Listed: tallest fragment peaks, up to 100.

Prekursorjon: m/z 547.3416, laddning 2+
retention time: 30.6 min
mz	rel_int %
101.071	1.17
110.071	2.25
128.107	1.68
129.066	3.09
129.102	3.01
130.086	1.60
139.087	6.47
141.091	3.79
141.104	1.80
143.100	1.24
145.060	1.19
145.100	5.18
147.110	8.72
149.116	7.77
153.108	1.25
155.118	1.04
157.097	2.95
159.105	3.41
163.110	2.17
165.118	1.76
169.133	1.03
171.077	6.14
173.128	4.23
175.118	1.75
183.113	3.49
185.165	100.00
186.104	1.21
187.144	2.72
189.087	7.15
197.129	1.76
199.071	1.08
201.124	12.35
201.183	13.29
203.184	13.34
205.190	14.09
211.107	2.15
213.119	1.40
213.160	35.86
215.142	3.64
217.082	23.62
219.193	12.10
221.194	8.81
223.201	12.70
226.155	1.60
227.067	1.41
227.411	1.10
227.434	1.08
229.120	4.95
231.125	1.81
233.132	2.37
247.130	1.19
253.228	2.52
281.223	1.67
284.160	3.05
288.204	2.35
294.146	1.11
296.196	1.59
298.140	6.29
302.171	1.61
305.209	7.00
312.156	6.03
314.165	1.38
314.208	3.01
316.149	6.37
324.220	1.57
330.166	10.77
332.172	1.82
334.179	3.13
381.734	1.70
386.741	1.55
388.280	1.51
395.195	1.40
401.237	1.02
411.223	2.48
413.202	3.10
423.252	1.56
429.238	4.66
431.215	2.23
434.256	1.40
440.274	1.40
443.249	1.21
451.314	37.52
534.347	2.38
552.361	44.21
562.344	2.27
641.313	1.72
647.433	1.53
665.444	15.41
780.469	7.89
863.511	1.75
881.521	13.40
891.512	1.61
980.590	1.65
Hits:
1) LVTDLTK[+304.2054] 0.50
2) IVTDLTK[+304.2054] 0.50
The I/L forms fit the peaks equally well.
Fragment matches (best match): 173.128 [internal VT-CO], 183.113 [internal VT-H2O], 185.165 [a2], 189.087 [internal TD-CO], 199.071 [internal TD-H2O], 201.124 [internal VT], 213.160 [b2], 217.082 [internal TD], 229.120 [internal DL], 296.196 [b3-H2O], 298.140 [internal VTD-H2O], 305.209 [cleaved tag], 312.156 [internal TDL-H2O], 314.208 [b3], 316.149 [internal VTD], 330.166 [internal TDL], 381.734 [y4-H2O++], 401.237 [a4], 411.223 [b4-H2O], 429.238 [b4], 431.215 [internal TDLT], 451.314 [y1], 534.347 [y2-H2O], 552.361 [y2], 647.433 [y3-H2O], 665.444 [y3], 780.469 [y4], 863.511 [y5-H2O], 881.521 [y5], 980.590 [y6]

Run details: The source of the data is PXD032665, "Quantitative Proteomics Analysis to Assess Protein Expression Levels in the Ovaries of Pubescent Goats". The sample analysed here came from Capra hircus. Sample details: strain: Anhui white goat; material: ovary; itraq mix: prepubertal and pubertal ovaries. The digestion used trypsin. Measured on Q Exactive HF.